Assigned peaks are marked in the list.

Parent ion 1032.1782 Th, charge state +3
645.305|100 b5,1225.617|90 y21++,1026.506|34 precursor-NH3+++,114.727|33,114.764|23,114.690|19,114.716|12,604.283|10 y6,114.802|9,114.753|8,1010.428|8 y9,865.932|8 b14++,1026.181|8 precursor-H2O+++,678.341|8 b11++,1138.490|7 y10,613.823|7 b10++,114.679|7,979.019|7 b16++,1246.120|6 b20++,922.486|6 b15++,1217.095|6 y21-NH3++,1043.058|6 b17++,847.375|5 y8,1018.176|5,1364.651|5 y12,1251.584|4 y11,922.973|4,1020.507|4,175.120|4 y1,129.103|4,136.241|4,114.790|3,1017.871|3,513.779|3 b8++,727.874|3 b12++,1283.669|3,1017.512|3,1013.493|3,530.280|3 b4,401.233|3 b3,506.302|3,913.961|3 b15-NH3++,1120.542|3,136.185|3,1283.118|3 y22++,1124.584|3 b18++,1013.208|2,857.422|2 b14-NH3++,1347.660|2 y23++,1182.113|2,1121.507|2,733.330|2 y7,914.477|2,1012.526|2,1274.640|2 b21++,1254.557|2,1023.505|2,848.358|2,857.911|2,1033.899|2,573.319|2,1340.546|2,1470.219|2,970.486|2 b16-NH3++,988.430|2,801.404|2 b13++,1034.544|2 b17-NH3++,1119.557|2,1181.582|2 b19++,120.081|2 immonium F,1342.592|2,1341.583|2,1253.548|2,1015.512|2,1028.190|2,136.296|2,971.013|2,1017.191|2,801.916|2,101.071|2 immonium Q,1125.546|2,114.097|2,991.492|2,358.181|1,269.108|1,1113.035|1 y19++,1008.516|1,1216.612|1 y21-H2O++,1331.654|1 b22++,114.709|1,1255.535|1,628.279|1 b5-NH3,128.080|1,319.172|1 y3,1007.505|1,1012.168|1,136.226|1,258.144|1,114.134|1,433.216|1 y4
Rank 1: MLREDPKRAEEVFELLQYNEGNNSGR [0.99]
Mods: none; Theoretical neutral mass: 3093.4938 Da; Backbone bonds with an ion: 20 of 25; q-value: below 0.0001; From protein: Pre-heme d1 synthase (DVU_0857, Q72DS2); Location: 272-297; Protein's organism: Nitratidesulfovibrio vulgaris

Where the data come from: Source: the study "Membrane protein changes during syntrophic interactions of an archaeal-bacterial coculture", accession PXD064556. Species in the dataset: Nitratidesulfovibrio vulgaris str. Hildenborough and Methanococcus maripaludis S2. Sample conditions: material: whole cells; medium: CCMA medium, anaerobic, 37 °C; time: stationary phase. Proteins were cut into peptides with trypsin. Instrument = Orbitrap Exploris 480; fragmentation = HCD.